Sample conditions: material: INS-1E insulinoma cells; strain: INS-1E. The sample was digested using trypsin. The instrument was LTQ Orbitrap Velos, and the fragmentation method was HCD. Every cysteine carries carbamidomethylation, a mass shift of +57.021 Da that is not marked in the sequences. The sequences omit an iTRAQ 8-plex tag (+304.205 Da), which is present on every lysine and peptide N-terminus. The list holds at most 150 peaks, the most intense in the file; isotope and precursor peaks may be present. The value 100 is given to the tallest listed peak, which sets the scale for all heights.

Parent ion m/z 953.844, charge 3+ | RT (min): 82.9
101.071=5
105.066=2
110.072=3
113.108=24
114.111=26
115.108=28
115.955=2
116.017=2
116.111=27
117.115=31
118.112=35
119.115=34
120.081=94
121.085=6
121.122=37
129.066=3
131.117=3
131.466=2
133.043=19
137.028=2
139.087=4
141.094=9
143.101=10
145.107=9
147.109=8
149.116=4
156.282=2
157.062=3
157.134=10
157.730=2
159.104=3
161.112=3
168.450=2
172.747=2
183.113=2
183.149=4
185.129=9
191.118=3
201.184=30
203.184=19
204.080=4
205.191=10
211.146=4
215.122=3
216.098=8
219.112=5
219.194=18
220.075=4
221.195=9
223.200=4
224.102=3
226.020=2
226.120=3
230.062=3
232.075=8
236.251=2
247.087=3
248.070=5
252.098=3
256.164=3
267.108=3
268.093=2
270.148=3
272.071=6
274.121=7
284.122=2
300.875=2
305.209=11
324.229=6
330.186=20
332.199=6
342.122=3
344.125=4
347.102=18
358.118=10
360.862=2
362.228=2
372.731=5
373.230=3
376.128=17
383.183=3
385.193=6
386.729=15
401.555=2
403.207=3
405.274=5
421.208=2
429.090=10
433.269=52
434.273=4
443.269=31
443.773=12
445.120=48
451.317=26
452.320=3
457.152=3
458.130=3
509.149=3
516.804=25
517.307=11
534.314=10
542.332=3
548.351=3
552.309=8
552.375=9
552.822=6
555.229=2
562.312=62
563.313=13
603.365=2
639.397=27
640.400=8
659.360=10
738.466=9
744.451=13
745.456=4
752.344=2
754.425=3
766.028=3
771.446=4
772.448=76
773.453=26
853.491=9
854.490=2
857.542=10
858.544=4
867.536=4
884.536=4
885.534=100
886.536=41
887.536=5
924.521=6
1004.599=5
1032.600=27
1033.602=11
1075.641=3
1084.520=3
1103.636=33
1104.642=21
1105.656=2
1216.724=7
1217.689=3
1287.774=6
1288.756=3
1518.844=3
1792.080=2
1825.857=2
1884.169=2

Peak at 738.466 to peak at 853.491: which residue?
Observed difference: 115.025. Matching residue: aspartate (D). Residue mass: 115.027.

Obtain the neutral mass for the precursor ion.
2858.510 Da [(m/z − 1.00728) × 3].

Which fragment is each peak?
101.071 [Q immonium], 113.108 [tag reporter], 114.111 [tag reporter], 115.108 [tag reporter], 116.111 [tag reporter], 117.115 [tag reporter], 118.112 [tag reporter], 119.115 [tag reporter], 121.122 [tag reporter], 133.043 [C(cam) immonium], 157.134 [internal AL-CO], 183.149 [internal PL-CO], 185.129 [internal AL], 191.118 [internal FA-CO], 204.080 [internal CA-CO], 211.146 [internal PL], 216.098 [internal SQ], 219.112 [internal FA], 220.075 [internal CS-CO], 230.062 [internal CS-H2O], 232.075 [internal CA], 248.070 [internal CS], 256.164 [internal ALA], 274.121 [internal IC], 305.209 [whole tag], 324.229 [internal PLL], 332.199 [internal LFA], 347.102 [internal CAD], 358.118 [internal CSQ-H2O], 376.128 [internal CSQ], 405.274 [a1+], 433.269 [b1+], 434.273 [b1+ isotope], 451.317 [y1+], 452.320 [y1+ isotope], 534.314 [a2+], 542.332 [internal PLLFA], 562.312 [b2+], 563.313 [b2+ isotope], 639.397 [y3+], 640.400 [y3+ isotope], 659.360 [b3+], 738.466 [y4+], 744.451 [a4+], 745.456 [a4+ isotope], 772.448 [b4+], 773.453 [b4+ isotope], 853.491 [y5+], 854.490 [y5+ isotope], 857.542 [a5+], 858.544 [a5+ isotope], 885.534 [b5+], 886.536 [b5+ isotope], 887.536 [b5+ 2nd isotope], 924.521 [y6+], 1004.599 [a6+], 1032.600 [b6+], 1033.602 [b6+ isotope], 1075.641 [a7+], 1103.636 [b7+], 1104.642 [b7+ isotope], 1105.656 [b7+ 2nd isotope], 1216.724 [b8+]

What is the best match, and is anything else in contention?
#1 QEPLLFALAICSQCADVSTK (confidence 99%)

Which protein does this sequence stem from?
Ro60, Y RNA binding protein (Ro60, A0ABK0LK12, Rattus norvegicus), residues 110 to 129.

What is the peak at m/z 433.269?
The peak at m/z 433.269 is the ion b1+, which here means the first residue (Q), charge 1+.